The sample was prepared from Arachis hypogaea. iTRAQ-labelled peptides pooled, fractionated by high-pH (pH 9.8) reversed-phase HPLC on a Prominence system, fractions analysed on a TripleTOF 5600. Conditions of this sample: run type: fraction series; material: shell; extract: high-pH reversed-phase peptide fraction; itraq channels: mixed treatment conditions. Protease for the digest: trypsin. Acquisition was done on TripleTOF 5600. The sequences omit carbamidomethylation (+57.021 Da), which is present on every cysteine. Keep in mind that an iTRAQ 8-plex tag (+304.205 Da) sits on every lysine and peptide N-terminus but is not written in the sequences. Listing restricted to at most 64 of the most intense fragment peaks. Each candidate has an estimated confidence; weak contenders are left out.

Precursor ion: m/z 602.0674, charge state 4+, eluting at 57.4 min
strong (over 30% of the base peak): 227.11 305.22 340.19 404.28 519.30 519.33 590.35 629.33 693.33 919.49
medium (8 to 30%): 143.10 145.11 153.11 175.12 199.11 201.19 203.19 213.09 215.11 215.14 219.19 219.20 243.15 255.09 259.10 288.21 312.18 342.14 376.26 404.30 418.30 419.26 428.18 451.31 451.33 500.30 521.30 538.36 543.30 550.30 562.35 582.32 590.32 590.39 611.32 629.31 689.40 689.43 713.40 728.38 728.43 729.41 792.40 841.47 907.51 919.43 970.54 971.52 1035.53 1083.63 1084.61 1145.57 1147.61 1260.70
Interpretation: VDAVDDPELLELVEM(ox)ELR - 99%
Modifications: oxidation on M15
Formula: C97[13C]7H173N24[15N]O37S
Error: +2.3 ppm
Intensity explained: 32%
Bond coverage: 11 of 17
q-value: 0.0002
Neutral mass: 2404.240 Da
Order not shown by the fragments: P7-E8, L10-L12, E14-E16
Identified fragments: 590.35 [b3] | 519.30 [b2] | 404.28 [b1] | 919.49 [b6] | 693.33 [y5] | 305.22 [tag ion] | 792.40 [y6] | 288.21 [y2] | 1147.61 [y9] | 1145.57 [b8] | 175.12 [y1] | 582.32 [internal PELLE] | 689.40 [b4] | 1260.70 [y10] | 562.35 [a3]